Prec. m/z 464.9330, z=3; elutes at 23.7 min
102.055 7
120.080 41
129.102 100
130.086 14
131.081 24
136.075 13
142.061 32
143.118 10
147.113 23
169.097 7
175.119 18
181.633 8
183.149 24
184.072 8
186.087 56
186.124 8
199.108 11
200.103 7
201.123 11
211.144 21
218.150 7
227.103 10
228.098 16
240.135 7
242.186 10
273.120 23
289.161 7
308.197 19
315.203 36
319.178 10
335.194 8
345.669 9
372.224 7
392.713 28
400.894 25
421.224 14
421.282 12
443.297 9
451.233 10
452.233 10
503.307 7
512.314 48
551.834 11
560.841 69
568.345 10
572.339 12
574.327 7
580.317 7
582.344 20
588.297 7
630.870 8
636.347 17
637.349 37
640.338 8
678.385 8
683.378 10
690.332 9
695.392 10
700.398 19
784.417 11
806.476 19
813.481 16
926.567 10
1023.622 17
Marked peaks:
102.055: Imm-E
129.102: y1-H2O
130.086: y1-NH3
131.081: a1
147.113: y1
201.123: y2-NH3
218.150: y2
273.120: b2
308.197: int(PPL)
315.203: y3
421.282: int(PPLI)
443.297: y4
503.307: y9-H2O²⁺
512.314: y9²⁺
551.834: y10-H2O²⁺
560.841: y10²⁺
572.339: y5
678.385: int(PPLIQE)
683.378: y6-NH3
700.398: y6
813.481: y7
926.567: y8
1023.622: y9
Best candidate: [Carbamidomethyl]-TNPPLIQEKPAK
P(correct): 65%
Lower-ranked matches: none
Precursor neutral mass: 1391.777 Da

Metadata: The sample is from Mus musculus. The digestion used trypsin. Instrument: Orbitrap Eclipse (fragmentation by HCD).